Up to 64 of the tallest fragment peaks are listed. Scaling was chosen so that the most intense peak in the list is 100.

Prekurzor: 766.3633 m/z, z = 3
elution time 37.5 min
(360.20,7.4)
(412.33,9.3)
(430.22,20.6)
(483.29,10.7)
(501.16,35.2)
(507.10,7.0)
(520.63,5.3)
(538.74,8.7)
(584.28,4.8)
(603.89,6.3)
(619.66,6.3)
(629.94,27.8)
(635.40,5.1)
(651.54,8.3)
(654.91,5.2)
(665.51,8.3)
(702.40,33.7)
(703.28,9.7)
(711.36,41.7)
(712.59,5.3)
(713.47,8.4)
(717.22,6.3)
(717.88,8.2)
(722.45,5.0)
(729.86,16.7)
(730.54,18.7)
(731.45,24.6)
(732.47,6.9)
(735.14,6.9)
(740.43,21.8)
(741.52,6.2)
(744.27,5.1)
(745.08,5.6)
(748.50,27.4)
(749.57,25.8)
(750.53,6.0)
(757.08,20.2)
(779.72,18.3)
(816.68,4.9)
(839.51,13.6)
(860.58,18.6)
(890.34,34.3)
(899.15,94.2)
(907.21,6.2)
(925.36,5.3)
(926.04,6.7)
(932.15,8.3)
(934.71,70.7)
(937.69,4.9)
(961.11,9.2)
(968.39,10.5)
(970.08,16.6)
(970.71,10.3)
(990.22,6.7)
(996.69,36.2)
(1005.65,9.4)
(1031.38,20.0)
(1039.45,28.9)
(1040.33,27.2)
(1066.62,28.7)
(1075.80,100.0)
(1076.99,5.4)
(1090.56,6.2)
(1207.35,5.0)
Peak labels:
mz,ion
412.33,b5-H2O
430.22,b5
483.29,b6-H2O
501.16,b6
629.94,y12²⁺
654.91,b15²⁺
665.51,y13²⁺
713.47,y7-H2O
722.45,b9-H2O
729.86,y14²⁺
731.45,y7
732.47,y7+i
740.43,b9
741.52,b9+i
779.72,y15²⁺
839.51,b10
860.58,y8
899.15,y18²⁺
932.15,b20²⁺
934.71,y19²⁺
961.11,y20-H2O²⁺
968.39,b11
970.08,y20²⁺
996.69,b21²⁺
1005.65,y21²⁺
1066.62,b23-H2O²⁺
1075.80,b23²⁺
1090.56,y10
Proposed peptide: SAEAAAPAAVEAPATEEPKAESAE
Reliability: almost certain
Mods: none | Elemental formula: C96H153N25O40 | Monoisotopic mass: 2296.0707 Da | Precursor mass error: -1.1 ppm | Protein match: Large ribosomal subunit protein bL17 (rplQ, Q8A4A3) | Residues: 140-163 | Taxon: Bacteroides thetaiotaomicron | Neutral mass: 2296.068 Da

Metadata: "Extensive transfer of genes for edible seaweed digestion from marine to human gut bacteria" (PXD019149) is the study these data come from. Source organism: Bacteroides thetaiotaomicron. The proteins had been digested by trypsin. Acquired on LTQ Orbitrap Classic with CID. Fragment tolerance: 0.5 m/z.